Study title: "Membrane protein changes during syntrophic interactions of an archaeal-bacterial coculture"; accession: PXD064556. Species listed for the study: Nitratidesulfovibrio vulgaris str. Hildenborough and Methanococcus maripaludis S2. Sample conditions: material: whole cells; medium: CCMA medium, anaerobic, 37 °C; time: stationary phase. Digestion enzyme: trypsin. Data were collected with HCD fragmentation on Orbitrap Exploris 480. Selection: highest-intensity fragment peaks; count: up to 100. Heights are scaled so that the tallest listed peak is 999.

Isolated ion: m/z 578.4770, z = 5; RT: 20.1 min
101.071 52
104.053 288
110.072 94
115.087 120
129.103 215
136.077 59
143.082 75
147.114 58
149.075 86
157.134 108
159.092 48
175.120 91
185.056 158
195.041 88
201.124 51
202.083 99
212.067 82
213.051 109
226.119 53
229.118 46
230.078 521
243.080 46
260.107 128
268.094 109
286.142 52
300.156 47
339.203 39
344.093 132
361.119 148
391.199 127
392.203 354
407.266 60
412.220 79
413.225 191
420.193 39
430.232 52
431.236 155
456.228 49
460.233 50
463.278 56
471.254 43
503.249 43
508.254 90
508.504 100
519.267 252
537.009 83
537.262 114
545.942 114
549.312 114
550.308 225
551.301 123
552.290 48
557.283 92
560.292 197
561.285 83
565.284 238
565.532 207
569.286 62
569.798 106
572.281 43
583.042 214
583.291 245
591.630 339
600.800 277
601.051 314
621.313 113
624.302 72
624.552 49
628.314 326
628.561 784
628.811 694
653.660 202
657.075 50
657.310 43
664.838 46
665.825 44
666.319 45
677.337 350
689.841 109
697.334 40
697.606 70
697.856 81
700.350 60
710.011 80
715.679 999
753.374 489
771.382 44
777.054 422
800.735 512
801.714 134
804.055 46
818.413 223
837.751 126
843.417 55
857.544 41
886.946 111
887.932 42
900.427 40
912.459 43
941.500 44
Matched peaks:
175.12,y1 +R
551.30,y5
666.32,y6 +D
557.28,y10++
621.31,y11++ +Q
689.84,y12++ +H
460.23,y12+++
503.25,y13+++ +E
818.41,y14++ +K
545.94,y14+++
886.95,y15++ +H
591.63,y15+++
653.66,y16+++ +W
677.34,y17+++ +A
715.68,y18+++ +D
753.37,y19+++ +I
777.05,y20+++ +A
800.74,y21+++ +A
843.42,y22+++ +Q
230.08,b2 +DN
361.12,b3 +M
212.07,b2-H2O
213.05,b2-NH3
344.09,b3-NH3
202.08,a2
115.09,internal-AA-CO
143.08,internal-AA
201.12,internal-ID-CO
229.12,internal-ID
260.11,internal-MQ
300.16,internal-AID
101.07,imm(Q)
104.05,imm(M)
110.07,imm(H)
136.08,imm(Y)
159.09,imm(W)
Proposed peptide: DNMQAAIDAWHKEHQGRPHDAAAYR, probability 99%
Elemental formula: C123H182N42O38S
Explained intensity: 44%
Bonds covered: 17 of 24
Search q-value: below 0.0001
Protein match: Malate synthase G (glcB, Q72E78)
Species: Nitratidesulfovibrio vulgaris
Order not fixed by the main ion series: D1-N2, G16-H19, A21-Y24